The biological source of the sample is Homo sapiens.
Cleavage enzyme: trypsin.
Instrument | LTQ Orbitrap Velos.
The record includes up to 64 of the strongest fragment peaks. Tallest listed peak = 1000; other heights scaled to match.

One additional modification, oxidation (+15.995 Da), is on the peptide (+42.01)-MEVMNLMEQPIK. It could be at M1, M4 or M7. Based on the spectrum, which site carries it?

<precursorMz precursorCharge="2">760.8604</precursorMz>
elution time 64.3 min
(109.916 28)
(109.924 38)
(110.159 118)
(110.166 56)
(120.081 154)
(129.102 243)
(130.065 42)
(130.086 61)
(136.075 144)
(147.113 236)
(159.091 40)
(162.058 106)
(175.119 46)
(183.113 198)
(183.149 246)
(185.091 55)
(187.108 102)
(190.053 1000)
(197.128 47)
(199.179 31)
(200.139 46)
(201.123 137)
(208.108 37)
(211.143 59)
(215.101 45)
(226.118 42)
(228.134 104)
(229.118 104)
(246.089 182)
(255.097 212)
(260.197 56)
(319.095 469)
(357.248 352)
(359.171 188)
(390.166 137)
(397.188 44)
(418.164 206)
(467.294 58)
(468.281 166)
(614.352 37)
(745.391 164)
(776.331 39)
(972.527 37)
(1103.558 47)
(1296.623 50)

The signal assigned to b1 at 190.053, b2 at 319.095 and b3 at 418.164 is compatible with M1 and not with M4. Agreement with b1 at 190.053, b2 at 319.095 and b3 at 418.164 is found for M1 but not for M7. Position of the modification: M1. Written out: (+42.01)-M(+15.99)EVMNLMEQPIK.

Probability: 0.99
Identified fragments: y1 (147.113), y2 (260.197), y3 (357.248), y5 (614.352), y6 (745.391), y8 (972.527), y9 (1103.558), b1 (190.053), b2 (319.095), b3 (418.164), b6 (776.331), y1-H2O (129.102), y1-NH3 (130.086), y4-H2O (467.294), y4-NH3 (468.281), b2-CH4SO (255.097), a1 (162.058), a3 (390.166), int PI-CO (183.149), int NL-CO (200.139), int EV-CO (201.123), int PI (211.143), int QP (226.118), int NL (228.134), int EV (229.118), int MN (246.089)